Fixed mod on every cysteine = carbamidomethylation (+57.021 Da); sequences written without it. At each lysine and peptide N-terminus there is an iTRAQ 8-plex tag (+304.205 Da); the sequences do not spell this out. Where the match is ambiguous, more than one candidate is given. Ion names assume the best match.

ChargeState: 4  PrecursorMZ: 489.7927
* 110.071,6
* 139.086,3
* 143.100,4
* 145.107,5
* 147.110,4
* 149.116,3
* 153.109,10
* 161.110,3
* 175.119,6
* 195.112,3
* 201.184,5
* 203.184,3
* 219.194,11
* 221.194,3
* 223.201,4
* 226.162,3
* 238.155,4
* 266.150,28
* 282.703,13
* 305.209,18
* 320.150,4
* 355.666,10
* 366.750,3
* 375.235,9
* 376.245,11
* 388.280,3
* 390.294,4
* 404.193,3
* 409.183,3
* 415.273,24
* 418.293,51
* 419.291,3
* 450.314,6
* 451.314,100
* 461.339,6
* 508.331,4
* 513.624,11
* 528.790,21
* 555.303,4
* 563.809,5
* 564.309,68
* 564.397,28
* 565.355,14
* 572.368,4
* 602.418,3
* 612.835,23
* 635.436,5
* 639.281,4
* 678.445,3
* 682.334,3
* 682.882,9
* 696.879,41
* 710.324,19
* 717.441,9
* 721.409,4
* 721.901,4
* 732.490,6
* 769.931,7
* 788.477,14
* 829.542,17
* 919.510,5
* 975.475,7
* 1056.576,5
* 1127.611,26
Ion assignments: y1 (451.31); y1^2+ (226.16); y2 (564.40); y2^2+ (282.70); y3 (635.44); y4 (732.49); y4^2+ (366.75); y5 (829.54); y5^2+ (415.27); y11^2+ (721.41); y12^2+ (769.93); y12^3+ (513.62); b1 (418.29); b3 (572.37); b6 (919.51); b7 (1056.58); b7^2+ (528.79); b8 (1127.61); b8^2+ (564.31); b9^2+ (612.84); b11^2+ (696.88); b8-18^2+ (555.30); PP internal (195.11); APP internal (266.15); AEHA internal (409.18); PGFAEH internal (639.28); imm. H (110.07); cleaved tag (305.21)
Leading candidate: LPGFAEHAPPALK
Conf.: near certain, 99%
Modifications: only the fixed ones | Theoretical neutral mass: 1955.1454 Da | Precursor mass error: -1.9 ppm | Matched intensity: 71% | Backbone bonds with an ion: 10 of 12 | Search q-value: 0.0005 | Stretches of unproven order: F4-E6

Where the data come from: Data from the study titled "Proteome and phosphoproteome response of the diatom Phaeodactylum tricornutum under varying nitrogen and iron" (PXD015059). The sample was prepared from Phaeodactylum tricornutum. Trypsin digestion, iTRAQ 8-plex labelling, fractionation, IMAC phosphopeptide enrichment for phospho runs, LC-MS/MS on LTQ Orbitrap Velos or Velos Pro. Experimental condition: material: cells. Cleavage enzyme: trypsin. Which instrument? LTQ Orbitrap Velos.